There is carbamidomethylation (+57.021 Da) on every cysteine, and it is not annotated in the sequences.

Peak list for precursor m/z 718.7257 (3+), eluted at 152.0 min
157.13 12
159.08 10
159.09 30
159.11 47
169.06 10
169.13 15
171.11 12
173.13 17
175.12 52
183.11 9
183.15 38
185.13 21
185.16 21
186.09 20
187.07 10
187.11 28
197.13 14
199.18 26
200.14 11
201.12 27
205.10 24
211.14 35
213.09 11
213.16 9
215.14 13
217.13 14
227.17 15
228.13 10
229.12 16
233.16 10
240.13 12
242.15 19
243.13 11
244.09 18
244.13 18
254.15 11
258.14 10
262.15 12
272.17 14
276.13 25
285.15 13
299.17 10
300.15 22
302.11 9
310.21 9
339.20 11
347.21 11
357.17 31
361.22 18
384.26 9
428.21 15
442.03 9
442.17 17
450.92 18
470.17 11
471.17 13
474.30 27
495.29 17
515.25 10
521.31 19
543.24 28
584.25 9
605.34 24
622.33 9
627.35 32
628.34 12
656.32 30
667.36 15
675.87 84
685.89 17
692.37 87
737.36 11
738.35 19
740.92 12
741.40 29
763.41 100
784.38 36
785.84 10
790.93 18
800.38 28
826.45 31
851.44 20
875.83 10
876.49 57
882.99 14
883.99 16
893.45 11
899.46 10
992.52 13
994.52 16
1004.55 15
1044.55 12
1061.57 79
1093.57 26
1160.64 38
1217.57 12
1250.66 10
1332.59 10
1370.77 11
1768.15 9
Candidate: ADIQDLQPLVGQLASMLVSR (confidence 99%)
Elemental formula: C93H160N26O30S | Calculated monoisotopic mass: 2153.1514 Da | Mass error: +1.8 ppm | Intensity explained: 41% | Cleavages seen: 17 of 19 | Source protein: Nucleolar protein 11 (NOL11, A0A671UDZ2) | Residues: 429-448 | Measured neutral mass: 2153.155 Da
Marked peaks: 763.41 -> y7, 692.37 -> y6, 1061.57 -> y10, 876.49 -> y8, 175.12 -> y1, 1160.64 -> y11, 784.38 -> b7, 357.17 -> DIQ internal, 656.32 -> b6, 543.24 -> b5, 474.30 -> y4, 1093.57 -> b10, 605.34 -> y5, 300.15 -> b3, 361.22 -> y3, 685.89 -> y13++, 495.29 -> PLVGQ internal, 994.52 -> b9, 428.21 -> b4, 1004.55 -> y9, 285.15 -> VGQ internal, 1044.55 -> y10-NH3, 740.92 -> y14-H2O++, 262.15 -> y2, 1370.77 -> y13, 339.20 -> LQP internal, 187.07 -> b2, 299.17 -> GQL internal, 159.08 -> a2, 169.06 -> b2-H2O, 310.21 -> PLV internal

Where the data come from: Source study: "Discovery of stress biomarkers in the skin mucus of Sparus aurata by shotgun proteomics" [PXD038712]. Species of origin: Sparus aurata. Sample conditions: material: skin mucus; treatment: hypoxia. Peptides were generated by digestion with trypsin. Analysis was carried out on Q Exactive.